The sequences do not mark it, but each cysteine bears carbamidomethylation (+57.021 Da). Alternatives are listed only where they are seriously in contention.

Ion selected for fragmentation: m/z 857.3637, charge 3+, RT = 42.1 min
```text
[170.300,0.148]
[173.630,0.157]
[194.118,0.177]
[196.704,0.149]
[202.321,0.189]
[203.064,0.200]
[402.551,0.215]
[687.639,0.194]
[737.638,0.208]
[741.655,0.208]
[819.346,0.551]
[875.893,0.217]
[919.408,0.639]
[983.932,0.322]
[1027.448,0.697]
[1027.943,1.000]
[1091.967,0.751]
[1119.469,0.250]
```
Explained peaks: 819.346: y13++, 875.893: y14++ +I, 919.408: y15++ +S, 983.932: y16++ +E, 1027.448: y17++ +S, 1091.967: y18++ +E, 203.064: b2 +DS, 1027.943: y17++ 13C
Best match: DSGQESESIPEYTAEEEREDNR
Match confidence: 90%
Modified residues: none
Chemical formula: C102H156N30O48
Cleavages seen: 7 of 21
From protein: Protein prune homolog 2 (PRUNE2, Q8WUY3)
Location: 2859-2880
Measured neutral mass: 2569.069 Da

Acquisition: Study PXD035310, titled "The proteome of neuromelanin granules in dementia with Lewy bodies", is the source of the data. The biological source of the sample is Homo sapiens. Cleaved with trypsin. Note that the data were acquired on Orbitrap Fusion Lumos with HCD fragmentation.